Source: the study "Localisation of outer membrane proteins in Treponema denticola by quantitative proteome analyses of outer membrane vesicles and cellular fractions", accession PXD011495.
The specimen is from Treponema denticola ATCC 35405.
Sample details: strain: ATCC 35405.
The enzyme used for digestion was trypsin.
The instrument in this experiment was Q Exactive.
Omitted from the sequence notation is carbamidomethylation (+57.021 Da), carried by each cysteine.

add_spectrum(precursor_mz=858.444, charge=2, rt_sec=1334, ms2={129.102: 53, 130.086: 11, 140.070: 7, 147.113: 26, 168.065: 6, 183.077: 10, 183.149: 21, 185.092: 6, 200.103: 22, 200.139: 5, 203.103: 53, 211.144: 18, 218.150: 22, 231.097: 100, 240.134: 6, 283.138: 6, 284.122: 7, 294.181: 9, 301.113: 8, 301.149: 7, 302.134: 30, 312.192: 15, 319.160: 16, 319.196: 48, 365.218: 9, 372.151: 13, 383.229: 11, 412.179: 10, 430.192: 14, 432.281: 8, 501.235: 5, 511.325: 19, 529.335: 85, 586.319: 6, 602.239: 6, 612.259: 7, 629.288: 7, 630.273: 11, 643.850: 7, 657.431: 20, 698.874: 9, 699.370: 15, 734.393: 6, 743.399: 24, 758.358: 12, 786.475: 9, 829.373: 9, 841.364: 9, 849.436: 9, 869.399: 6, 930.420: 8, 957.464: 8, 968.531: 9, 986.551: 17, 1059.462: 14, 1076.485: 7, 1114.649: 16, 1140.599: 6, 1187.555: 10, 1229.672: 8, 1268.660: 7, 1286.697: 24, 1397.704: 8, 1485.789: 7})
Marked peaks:
mz,ion
129.102,y1-H2O
130.086,y1-NH3
147.113,y1
183.149,int. PL-CO
200.103,int. AQ
200.139,y2-H2O
203.103,a2
211.144,int. PL
218.150,y2
231.097,b2
284.122,b3-H2O
294.181,int. PLT-H2O
301.113,int. QGD
301.149,int. GDK
302.134,b3
312.192,int. PLT
319.196,y3
372.151,int. AQGD
383.229,int. PLTA
412.179,b4-H2O
430.192,b4
432.281,y4
511.325,y5-H2O
529.335,y5
602.239,b6
643.850,y12^2
657.431,y6
698.874,y13-H2O^2
699.370,y13-NH3^2
734.393,y14-H2O^2
743.399,y14^2
786.475,y7
841.364,b8-H2O
849.436,p-H2O^2
930.420,b9
968.531,y9-H2O
986.551,y9
1059.462,b10
1114.649,y10
1187.555,b11
1229.672,y11
1286.697,y12
1397.704,b13
1485.789,y14
Peptide: TEAQGDKEAEKPLTAK
Certainty: high, 99%
Modifications: none; Elemental formula: C72H122N20O28; Share of listed intensity explained: 84%; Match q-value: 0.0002; From protein: Thioredoxin domain-containing protein (TDE_2372, Q73K50); Residues: 24-39; Measured neutral mass: 1714.873 Da; Residues the ladder does not order: T1-E2, E8-A9